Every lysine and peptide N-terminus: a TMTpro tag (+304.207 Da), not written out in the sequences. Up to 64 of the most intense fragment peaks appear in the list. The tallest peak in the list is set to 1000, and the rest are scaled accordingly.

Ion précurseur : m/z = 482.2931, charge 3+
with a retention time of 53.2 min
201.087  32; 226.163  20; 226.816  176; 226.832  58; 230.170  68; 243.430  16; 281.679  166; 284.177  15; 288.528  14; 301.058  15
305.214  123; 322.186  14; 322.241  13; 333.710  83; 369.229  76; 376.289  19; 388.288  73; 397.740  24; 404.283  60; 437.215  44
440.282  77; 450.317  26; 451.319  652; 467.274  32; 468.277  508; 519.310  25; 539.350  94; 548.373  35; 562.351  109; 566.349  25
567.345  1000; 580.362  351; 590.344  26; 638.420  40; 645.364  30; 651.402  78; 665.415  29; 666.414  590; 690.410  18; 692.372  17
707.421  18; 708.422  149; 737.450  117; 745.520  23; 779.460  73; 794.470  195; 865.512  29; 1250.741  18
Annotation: b2+ (567.345); y1+ (451.319); b3+ (666.414); b1+ (468.277); y2+ (580.362); b5+ (794.470); y2-H2O++ (281.679); y4+ (708.422); intact tag (305.214); b4+ (737.450); y2-H2O+ (562.351); a2+ (539.350); y3+ (651.402); a1+ (440.282); y5+ (779.460); a3+ (638.420); int AE (201.087); b6+ (865.512); y1++ (226.163); y4-H2O+ (690.410)
Matches: {"YVVAGAEK": 0.99}
Modified residues: only the fixed ones; Calculated monoisotopic mass: 1443.8583 Da; Precursor error: -0.5 ppm; Matched intensity: 80%; Backbone bonds with an ion: 7 of 7; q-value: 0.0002; Measured neutral mass: 1443.857 Da; Order not shown by the fragments: none

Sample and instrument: Proteins were proteolysed with trypsin. Instrument for these spectra: Orbitrap Fusion Lumos.